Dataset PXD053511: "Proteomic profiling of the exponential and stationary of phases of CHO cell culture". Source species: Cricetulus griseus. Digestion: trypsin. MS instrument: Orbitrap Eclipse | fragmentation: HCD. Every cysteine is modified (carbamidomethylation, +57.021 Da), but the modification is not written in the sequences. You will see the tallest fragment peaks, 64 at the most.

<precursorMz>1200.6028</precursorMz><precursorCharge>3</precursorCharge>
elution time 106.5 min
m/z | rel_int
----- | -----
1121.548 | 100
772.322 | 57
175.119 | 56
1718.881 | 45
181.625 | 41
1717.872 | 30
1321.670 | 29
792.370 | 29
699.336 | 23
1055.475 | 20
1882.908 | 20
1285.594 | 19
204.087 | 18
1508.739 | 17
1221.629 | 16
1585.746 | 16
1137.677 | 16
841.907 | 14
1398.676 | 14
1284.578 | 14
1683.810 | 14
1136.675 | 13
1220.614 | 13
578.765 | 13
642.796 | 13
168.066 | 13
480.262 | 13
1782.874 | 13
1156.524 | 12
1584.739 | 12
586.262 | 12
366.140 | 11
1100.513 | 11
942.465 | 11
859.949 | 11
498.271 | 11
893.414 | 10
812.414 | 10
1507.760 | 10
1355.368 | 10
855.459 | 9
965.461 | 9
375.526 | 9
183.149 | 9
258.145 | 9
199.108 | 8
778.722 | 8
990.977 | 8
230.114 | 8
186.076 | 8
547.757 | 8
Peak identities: {"y9+": 1121.55, "y10+ +V": 1220.61, "y11+ +T": 1321.67, "y12+ +W": 1507.76, "y14+ +PL": 1717.87, "b5+": 586.26, "b7+ +GE": 772.32, "b10+ +PSV": 1055.48, "b11+ +T": 1156.52, "b11++": 578.77, "b12+ +Q": 1284.58, "b12++": 642.80, "b13++ +I": 699.34, "b15++ +AD": 792.37, "b16++ +V": 841.91, "b18+ +VT": 1882.91, "y2-NH3+": 258.15, "internal-TP": 199.11, "internal-TQ": 230.11, "internal-TPLW": 498.27, "y14+ 13C": 1718.88}
Peptide: RQEGDGEPSVTQIADVVTPLWTVPYSEQLEQK 0.90
PTMs: none | Elemental formula: C158H247N41O55 | Backbone bonds with an ion: 13 of 31 | From protein: tRNA (uracil-5-)-methyltransferase homolog A (Trmt2a, G3HEQ2) | Residues: 157-188 | Protein's organism: Cricetulus griseus